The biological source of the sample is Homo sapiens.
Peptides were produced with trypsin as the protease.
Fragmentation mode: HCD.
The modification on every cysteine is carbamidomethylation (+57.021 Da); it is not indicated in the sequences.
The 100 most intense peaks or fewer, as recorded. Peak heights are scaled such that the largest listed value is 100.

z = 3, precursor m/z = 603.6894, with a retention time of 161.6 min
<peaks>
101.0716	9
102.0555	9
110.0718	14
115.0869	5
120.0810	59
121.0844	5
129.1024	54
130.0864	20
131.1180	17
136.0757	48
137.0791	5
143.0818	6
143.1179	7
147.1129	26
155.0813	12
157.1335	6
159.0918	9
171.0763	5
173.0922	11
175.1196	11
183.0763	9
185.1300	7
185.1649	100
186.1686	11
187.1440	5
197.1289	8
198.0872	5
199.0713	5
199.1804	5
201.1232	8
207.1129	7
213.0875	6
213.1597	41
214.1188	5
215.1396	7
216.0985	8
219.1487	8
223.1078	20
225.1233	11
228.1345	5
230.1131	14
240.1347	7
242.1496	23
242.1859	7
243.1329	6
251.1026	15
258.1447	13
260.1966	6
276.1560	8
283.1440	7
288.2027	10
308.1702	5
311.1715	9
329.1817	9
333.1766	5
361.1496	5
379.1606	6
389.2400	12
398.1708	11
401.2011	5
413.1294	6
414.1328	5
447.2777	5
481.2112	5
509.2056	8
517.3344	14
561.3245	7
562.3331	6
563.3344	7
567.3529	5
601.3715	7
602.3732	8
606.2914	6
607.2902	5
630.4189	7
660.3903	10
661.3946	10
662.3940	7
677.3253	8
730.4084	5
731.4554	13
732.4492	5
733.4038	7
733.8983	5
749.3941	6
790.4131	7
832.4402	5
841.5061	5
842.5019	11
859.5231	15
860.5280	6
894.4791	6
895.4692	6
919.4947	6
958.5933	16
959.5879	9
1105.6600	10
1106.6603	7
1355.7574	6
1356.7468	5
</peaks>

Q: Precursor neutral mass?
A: In daltons, 1808.046, from (m/z − 1.00728) × 3.

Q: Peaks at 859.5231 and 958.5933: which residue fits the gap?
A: A residue mass of 99.0684, that of valine (V), matches the observed gap of 99.0702.

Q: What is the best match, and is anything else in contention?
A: LVIQSYFVQTLKIEK (secure)

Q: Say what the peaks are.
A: 185.1649 is a2; 120.0810 is imm F; 129.1024 is y1-H2O; 136.0757 is imm Y; 213.1597 is b2; 147.1129 is y1; 242.1496 is internal-IQ; 223.1078 is internal-SY-CO; 130.0864 is y1-NH3; 958.5933 is y8; 251.1026 is internal-SY; 859.5231 is y7; 517.3344 is y4; 230.1131 is internal-QT; 258.1447 is y2-H2O; 389.2400 is y3; 225.1233 is internal-IE-H2O; 398.1708 is internal-SYF; 186.1686 is a2 13C; 842.5019 is y7-NH3; 1105.6600 is y9; 101.0716 is imm Q; 102.0555 is imm E; 329.1817 is internal-IQS; 311.1715 is internal-IQS-H2O; 276.1560 is y2; 197.1289 is internal-TL-H2O; 216.0985 is internal-QS; 733.4038 is y12-H2O 2+; 242.1859 is internal-LK; 215.1396 is internal-TL; 630.4189 is y5; 1106.6603 is y9 13C; 379.1606 is internal-QSY; 243.1329 is internal-IE; 860.5280 is y7 13C; 1355.7574 is y11; 137.0791 is imm Y 13C; 228.1345 is internal-VQ; 841.5061 is y7-H2O; 361.1496 is internal-QSY-H2O; 187.1440 is internal-TL-CO; 198.0872 is internal-QS-H2O; 121.0844 is imm F 13C

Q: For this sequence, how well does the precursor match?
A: Error +0.9 ppm vs. calculated m/z 603.6889.